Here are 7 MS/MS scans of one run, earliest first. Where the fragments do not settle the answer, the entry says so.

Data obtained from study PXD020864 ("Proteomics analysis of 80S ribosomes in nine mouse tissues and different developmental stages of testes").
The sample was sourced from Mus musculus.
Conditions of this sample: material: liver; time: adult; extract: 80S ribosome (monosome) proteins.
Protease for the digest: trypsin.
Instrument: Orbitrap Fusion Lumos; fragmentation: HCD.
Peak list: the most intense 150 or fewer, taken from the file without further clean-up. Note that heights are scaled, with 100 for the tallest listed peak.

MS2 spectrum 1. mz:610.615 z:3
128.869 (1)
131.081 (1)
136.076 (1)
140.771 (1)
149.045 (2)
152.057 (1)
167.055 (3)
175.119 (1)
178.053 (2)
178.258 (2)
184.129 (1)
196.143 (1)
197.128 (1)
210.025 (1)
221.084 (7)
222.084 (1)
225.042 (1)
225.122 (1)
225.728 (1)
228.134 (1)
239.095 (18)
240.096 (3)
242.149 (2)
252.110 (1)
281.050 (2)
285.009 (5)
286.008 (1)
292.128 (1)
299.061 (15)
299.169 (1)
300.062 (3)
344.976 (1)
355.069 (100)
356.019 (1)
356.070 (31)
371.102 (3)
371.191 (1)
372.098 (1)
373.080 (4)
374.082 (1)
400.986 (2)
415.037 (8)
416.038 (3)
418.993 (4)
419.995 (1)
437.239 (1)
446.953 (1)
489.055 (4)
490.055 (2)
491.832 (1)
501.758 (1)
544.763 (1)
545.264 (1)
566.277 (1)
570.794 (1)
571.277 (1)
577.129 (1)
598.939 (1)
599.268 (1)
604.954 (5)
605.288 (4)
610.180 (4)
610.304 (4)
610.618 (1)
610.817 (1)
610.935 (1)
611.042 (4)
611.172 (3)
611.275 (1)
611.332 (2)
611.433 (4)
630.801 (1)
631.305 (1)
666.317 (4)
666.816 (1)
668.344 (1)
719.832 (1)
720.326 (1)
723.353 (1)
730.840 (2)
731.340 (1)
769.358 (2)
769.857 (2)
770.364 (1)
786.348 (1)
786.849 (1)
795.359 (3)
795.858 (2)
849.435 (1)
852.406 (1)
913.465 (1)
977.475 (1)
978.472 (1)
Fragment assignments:
175.119	y1 +R
571.277	y9^2
719.832	y11^2 +C[+57.0215]H
769.358	y12^2 +V
292.128	b2 +YQ
136.076	imm. Y
769.857	y12^2+i
770.364	y12^2+2i
Best candidate: YQVC[+57.0215]HYYRPGLGC[+57.0215]R with an M+1 precursor 60% or anything else 40%

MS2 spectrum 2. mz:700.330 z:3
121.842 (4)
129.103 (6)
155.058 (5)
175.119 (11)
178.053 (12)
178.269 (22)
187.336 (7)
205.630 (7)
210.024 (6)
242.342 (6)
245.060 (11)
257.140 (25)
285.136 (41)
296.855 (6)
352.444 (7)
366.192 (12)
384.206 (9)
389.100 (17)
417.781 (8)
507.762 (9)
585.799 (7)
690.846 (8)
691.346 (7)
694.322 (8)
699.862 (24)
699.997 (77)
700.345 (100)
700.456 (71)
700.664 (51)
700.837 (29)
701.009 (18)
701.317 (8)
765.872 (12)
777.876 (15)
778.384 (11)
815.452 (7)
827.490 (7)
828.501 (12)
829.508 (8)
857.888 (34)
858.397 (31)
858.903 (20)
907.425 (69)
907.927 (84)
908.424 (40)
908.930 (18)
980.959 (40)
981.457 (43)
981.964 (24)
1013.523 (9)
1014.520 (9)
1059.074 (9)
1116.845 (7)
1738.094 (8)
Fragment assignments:
175.119	y1 +R
690.846	y14^2
777.876	y16^2 +SS
857.888	y17^2 +C[+57.0215]
907.425	y18^2 +V
980.959	y19^2 +F
285.136	b2 +HF
384.206	b3 +V
366.192	b3-H2O
257.140	a2
694.322	precursor-NH3^3
699.997	precursor^3
691.346	y14^2+i
778.384	y16^2+i
907.927	y18^2+i
908.424	y18^2+2i
908.930	y18^2+3i
981.457	y19^2+i
981.964	y19^2+2i
Best candidate: HFVC[+57.0215]SSAGNAGMATAYAARR with an M+1 precursor 90%
PTMs: carbamidomethylation on C4 | Monoisotopic mass: 2096.9633 Da | Matched intensity: 50% | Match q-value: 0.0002

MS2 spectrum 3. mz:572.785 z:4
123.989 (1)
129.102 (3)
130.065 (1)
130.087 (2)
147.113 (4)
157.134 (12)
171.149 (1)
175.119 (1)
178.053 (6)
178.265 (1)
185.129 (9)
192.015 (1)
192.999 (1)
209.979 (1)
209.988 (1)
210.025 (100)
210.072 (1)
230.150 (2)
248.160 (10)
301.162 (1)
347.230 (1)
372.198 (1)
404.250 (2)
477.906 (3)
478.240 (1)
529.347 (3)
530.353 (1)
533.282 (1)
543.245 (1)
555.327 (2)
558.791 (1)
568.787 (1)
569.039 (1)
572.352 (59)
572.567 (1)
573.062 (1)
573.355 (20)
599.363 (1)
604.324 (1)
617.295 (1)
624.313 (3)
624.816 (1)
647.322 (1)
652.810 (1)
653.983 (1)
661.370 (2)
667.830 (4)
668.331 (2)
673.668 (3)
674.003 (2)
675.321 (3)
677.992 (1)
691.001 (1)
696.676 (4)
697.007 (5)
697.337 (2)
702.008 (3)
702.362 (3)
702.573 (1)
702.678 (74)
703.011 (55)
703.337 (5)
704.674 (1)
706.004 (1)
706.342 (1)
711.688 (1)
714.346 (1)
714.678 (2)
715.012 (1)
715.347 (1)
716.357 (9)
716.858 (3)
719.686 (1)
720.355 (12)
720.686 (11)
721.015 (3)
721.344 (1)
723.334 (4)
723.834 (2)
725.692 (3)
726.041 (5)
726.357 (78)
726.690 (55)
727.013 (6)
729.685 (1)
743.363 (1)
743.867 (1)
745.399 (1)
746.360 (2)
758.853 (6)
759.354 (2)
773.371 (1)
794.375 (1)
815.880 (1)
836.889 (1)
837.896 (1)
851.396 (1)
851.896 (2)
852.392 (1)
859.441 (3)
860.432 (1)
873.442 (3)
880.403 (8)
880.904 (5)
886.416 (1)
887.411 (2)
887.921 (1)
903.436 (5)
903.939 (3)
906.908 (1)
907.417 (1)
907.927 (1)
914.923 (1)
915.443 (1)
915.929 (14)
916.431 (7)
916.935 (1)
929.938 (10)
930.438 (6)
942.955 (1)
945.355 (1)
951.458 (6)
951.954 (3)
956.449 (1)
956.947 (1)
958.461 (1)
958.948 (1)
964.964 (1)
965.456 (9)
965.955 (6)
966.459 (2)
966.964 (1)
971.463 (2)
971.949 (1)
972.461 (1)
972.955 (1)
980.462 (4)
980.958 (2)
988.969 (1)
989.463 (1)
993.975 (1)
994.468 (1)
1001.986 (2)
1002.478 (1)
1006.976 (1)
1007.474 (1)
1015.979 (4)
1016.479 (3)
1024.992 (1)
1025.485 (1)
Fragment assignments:
147.113	y1 +K
248.160	y2 +T
347.230	y3 +V
404.250	y4 +G
661.370	y6 +AW
873.442	y8 +PD
558.791	y10^2 +SR
653.983	y17^3
702.008	y19^3 +SG
725.692	y20^3 +A
185.129	b2 +IA
745.399	b7
859.441	b8 +N
971.463	b18^2
714.678	b20^3 +VT
129.102	y1-H2O
130.087	y1-NH3
230.150	y2-H2O
157.134	a2
715.012	b20^3+i
715.347	b20^3+2i
Best candidate: IASGRPYNPS[-18.0106]M[+15.9949]SRPDAWGVTK 15% or IASGRPYNPSM[+15.9949]S[-18.0106]RPDAWGVTK 15% or IASGRPYNPSM[+15.9949]SRPD[-18.0106]AWGVTK 5% or anything else 65%

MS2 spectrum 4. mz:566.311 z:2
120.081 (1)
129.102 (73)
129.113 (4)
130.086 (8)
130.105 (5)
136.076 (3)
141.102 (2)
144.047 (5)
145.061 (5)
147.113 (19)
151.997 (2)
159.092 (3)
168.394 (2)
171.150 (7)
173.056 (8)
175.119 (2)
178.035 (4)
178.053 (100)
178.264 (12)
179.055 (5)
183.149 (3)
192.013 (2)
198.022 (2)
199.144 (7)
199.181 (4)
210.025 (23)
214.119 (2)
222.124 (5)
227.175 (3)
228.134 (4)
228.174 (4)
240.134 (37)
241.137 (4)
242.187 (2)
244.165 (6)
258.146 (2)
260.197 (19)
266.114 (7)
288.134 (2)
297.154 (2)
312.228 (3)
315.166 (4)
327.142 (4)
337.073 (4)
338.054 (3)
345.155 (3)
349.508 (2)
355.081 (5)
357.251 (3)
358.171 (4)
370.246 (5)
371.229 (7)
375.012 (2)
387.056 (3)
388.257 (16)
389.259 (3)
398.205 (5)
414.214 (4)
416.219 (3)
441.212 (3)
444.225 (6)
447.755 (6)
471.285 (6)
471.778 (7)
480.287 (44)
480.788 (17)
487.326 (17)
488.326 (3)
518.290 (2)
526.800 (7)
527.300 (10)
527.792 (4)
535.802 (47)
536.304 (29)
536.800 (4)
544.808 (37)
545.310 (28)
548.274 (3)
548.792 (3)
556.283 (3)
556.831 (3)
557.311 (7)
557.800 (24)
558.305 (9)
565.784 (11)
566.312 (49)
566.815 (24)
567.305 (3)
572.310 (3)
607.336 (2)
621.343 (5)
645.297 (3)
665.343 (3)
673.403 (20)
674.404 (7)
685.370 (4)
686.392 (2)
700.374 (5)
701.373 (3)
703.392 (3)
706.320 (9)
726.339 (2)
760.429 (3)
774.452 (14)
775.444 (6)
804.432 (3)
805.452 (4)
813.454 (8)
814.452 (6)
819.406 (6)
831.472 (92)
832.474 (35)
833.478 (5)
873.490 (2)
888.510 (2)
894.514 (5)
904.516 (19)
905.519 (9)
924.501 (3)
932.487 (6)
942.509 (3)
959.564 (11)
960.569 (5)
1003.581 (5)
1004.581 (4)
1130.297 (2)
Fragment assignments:
147.113	y1 +K
260.197	y2 +L
388.257	y3 +Q
487.326	y4 +V
244.165	y4^2
673.403	y5 +W
774.452	y6 +T
831.472	y7 +G
959.564	y8 +K
480.287	y8^2
173.056	b1 +[+43.0058]-E
358.171	b3 +KG
645.297	b5 +TW
129.102	y1-H2O
130.086	y1-NH3
242.187	y2-H2O
370.246	y3-H2O
371.229	y3-NH3
813.454	y7-H2O
471.285	y8-H2O^2
471.778	y8-NH3^2
441.212	b4-H2O
145.061	a1
557.311	precursor-H2O^2
557.800	precursor-NH3^2
566.312	precursor^2
327.142	GTW-H2O internal
345.155	GTW internal
414.214	WVQ internal
444.225	GTWV internal
527.300	WVQL internal
159.092	imm. W
130.105	y1-H2O+i
389.259	y3+i
480.788	y8^2+i
488.326	y4+i
558.305	precursor-NH3^2+i
566.815	precursor^2+i
674.404	y5+i
814.452	y7-H2O+i
832.474	y7+i
833.478	y7+2i
960.569	y8+i
Best candidate: [+43.0058]-EKGTWVQLK 85% or anything else 15%
PTMs: carbamylation on the N-terminus | Monoisotopic mass: 1130.6084 Da | Matched intensity: 50% | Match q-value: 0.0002

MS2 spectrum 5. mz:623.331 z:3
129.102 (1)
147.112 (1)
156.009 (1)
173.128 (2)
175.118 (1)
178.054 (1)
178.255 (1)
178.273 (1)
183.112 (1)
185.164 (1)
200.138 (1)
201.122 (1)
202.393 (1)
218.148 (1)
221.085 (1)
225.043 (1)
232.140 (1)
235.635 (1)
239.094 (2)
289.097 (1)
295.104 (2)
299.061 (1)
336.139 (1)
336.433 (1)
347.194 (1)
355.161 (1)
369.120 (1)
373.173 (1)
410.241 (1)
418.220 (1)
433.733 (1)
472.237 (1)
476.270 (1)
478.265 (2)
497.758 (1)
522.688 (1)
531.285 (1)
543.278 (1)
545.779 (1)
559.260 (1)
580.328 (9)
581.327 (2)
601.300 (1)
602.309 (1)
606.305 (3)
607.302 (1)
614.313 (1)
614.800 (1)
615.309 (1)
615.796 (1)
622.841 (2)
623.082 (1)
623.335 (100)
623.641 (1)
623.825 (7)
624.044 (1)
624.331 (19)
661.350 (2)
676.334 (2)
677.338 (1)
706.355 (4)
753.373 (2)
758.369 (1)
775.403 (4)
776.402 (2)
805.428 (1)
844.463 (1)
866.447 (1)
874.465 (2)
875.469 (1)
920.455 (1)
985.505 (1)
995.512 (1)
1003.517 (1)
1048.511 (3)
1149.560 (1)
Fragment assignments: no ion series assigned
Best candidate: none found

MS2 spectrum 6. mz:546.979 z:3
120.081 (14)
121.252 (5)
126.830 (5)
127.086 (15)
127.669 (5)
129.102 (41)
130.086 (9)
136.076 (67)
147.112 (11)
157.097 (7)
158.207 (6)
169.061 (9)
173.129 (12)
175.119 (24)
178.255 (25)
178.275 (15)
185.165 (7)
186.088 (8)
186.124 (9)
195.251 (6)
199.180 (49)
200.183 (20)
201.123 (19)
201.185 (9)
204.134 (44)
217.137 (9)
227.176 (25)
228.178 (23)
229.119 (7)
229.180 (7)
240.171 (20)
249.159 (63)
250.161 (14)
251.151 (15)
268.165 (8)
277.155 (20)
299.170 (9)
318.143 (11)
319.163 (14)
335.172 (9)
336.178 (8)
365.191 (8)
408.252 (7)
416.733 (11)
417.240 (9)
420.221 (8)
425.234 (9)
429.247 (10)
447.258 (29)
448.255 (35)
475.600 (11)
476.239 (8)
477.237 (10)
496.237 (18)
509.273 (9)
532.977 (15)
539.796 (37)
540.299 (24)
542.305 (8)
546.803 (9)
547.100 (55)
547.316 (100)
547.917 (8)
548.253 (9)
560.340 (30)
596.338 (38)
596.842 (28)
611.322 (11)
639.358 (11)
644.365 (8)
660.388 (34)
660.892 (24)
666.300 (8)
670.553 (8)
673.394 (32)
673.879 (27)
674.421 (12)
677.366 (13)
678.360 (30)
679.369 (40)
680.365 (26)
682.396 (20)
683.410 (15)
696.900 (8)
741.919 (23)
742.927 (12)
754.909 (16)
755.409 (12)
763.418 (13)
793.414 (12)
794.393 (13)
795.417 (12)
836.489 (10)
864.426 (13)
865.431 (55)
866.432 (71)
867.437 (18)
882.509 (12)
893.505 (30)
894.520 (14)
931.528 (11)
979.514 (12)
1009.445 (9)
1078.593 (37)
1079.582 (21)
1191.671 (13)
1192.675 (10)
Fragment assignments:
147.112	y1 +K
204.134	y2 +G
319.163	y3 +D
447.258	y4 +K
560.340	y5 +I
836.489	y7 +YL
893.505	y8 +G
1078.593	y10 +GQ
539.796	y10^2
1191.671	y11 +I
596.338	y11^2
660.388	y12^2 +K
741.919	y13^2 +Y
157.097	b1 +[+43.0058]-I
448.255	b3 +YK
1079.582	b9
130.086	y1-NH3
186.124	y2-H2O
429.247	y4-H2O
129.102	a1
299.170	IGQ internal
136.076	imm. Y
540.299	y10^2+i
596.842	y11^2+i
660.892	y12^2+i
1192.675	y11+i
Best candidate: [+43.0058]-IYKIGQGYLIKDGK 80% or IYK[+43.0058]IGQGYLIKDGK 10%

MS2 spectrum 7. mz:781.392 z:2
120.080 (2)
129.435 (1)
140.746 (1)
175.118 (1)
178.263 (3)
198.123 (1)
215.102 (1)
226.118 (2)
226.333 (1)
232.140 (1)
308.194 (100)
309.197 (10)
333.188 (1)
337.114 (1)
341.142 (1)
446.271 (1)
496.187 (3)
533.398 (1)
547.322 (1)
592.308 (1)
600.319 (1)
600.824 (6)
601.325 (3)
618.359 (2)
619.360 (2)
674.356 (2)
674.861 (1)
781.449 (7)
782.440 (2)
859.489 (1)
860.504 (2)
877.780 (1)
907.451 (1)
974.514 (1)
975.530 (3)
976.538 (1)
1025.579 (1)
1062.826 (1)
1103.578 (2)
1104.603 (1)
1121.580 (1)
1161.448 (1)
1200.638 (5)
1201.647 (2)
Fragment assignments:
175.118	y1 +R
232.140	y2 +G
333.188	y3 +T
446.271	y4 +L
547.322	y5 +T
618.359	y6 +A
859.489	y8 +QL
974.514	y9 +D
1103.578	y10 +Q[+0.9840]
1200.638	y11 +P
600.824	y11^2
674.356	y12^2 +F
215.102	b2 +VD
592.308	y11-NH3^2
120.080	imm. F
601.325	y11^2+i
674.861	y12^2+i
1201.647	y11+i
Best candidate: VDFPQ[+0.9840]DQLATLTGR 50% or VDFPQDQ[+0.9840]LATLTGR 50%